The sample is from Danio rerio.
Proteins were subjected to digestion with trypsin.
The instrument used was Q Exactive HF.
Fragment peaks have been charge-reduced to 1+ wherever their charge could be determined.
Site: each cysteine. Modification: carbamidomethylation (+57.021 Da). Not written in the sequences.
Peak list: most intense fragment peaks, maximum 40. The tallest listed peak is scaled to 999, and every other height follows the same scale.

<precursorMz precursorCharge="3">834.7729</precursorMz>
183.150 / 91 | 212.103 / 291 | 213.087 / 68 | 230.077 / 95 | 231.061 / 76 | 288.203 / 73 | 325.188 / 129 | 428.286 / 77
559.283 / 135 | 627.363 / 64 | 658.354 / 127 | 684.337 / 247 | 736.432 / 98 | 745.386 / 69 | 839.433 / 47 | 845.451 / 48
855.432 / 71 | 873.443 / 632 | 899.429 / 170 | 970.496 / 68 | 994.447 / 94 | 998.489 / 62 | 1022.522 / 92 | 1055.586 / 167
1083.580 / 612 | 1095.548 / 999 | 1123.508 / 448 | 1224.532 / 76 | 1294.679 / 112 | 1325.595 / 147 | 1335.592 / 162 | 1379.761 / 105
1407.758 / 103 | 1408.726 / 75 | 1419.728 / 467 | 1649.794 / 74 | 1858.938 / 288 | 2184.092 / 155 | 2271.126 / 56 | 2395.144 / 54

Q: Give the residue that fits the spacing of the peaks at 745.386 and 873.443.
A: Between the peaks lies a gap of 128.057, matching glutamine (Q), for which the residue mass is 128.059.

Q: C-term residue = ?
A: The residue is lysine (K).

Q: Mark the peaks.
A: y5 (684.337) | y7 +SQ (899.429) | y8 +V (998.489) | y9 +P (1095.548) | y12 +PNI (1419.728) | b5 (559.283) | b6 +V (658.354) | b7 +S (745.386) | b8 +Q (873.443) | b9 +P (970.496) | b10 +L (1083.580) | b12 +PN (1294.679) | b13 +I (1407.758) | b8-H2O (855.432) | a8 (845.451) | a10 (1055.586) | a13 (1379.761) | internal PN (212.103) | internal LPN (325.188)

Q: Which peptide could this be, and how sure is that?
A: RSSLDVSQPLPNIPVSQPNYYK
Probability: 0.99

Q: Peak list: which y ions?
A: y5, y7, y8, y9 and y12.

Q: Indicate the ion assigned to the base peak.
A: m/z 1095.548 is due to y9, that is, the last 9 residues (PVSQPNYYK), charge 1+.

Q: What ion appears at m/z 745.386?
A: m/z: 745.386 | Ion: b7 | Description: the first 7 residues (RSSLDVS), charge 1+